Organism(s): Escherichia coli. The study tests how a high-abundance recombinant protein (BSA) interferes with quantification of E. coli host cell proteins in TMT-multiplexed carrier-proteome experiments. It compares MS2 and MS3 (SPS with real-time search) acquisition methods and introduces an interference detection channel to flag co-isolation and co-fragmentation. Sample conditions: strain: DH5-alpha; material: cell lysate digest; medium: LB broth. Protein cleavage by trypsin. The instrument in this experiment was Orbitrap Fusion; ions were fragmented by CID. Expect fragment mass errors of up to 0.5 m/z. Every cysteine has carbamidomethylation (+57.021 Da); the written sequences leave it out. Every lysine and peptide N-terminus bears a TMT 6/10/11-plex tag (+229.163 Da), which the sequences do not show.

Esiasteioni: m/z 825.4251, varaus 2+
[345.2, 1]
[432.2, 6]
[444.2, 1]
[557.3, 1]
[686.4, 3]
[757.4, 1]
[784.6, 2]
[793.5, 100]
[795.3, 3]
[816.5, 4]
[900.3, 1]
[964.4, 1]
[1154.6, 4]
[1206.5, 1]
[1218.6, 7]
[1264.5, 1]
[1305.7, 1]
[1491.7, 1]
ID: DVLEAM[Oxidation]QADSGIR
How sure: almost certain, 99%
Close rivals: none in contention
Modified residues: oxidation on M6; Elemental formula: C65[13C]4H117N18[15N]O25S; Explained intensity: 18%; Source protein: Glycerol kinase (glpK, P0A6F4); Measured neutral mass: 1648.836 Da
Fragment ions:
m/z 432.2: y4
m/z 444.2: b2
m/z 557.3: b3
m/z 686.4: b4
m/z 757.4: b5
m/z 816.5: precursor-H2O²⁺
m/z 964.4: y9
m/z 1206.5: y11
m/z 1218.6: b9